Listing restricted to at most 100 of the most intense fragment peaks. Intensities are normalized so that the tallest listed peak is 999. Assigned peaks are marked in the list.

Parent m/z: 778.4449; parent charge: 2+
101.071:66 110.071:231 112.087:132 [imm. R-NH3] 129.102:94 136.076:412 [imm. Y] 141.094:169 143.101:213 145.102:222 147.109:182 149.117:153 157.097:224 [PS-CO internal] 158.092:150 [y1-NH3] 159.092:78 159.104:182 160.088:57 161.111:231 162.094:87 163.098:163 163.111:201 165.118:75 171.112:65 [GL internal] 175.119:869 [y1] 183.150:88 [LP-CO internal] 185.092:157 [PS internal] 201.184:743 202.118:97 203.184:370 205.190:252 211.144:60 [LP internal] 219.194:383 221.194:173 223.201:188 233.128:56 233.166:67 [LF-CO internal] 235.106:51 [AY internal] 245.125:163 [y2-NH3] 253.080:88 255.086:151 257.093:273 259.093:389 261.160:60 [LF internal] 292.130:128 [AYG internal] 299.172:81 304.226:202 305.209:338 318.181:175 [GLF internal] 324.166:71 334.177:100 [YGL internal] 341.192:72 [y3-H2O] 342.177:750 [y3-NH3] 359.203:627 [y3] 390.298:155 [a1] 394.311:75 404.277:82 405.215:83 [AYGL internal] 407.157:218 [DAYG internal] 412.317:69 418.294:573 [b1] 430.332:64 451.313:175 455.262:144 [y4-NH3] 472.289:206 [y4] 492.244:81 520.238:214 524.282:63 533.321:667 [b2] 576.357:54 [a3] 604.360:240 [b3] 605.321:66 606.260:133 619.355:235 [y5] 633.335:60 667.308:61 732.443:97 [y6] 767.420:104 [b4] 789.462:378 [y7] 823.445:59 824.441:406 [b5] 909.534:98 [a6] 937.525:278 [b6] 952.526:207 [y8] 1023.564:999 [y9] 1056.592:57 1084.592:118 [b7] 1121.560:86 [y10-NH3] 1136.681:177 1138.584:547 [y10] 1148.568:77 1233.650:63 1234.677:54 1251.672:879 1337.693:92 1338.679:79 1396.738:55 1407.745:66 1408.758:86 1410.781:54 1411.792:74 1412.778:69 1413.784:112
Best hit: [iTRAQ8plex]-LDAYGLFLPSR [0.99]
Molecular formula: C66[13C]7H114N17[15N]O19 | Monoisotopic mass: 1554.8713 Da | Intensity explained: 52% | Source protein: ENTH domain-containing protein (PTTT1_LOCUS24079, A0A8J9S9L4) | Location: 511-521 | Protein's organism: Phaeodactylum tricornutum | Measured neutral mass: 1554.875 Da | Order not fixed by the main ion series: P9-S10

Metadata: The specimen is from Phaeodactylum tricornutum. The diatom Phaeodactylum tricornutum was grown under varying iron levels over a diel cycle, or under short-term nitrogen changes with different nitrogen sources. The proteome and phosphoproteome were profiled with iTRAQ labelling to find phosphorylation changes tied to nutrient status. Sample conditions: material: cells. Peptides were produced with trypsin as the protease. Source instrument: LTQ Orbitrap Velos.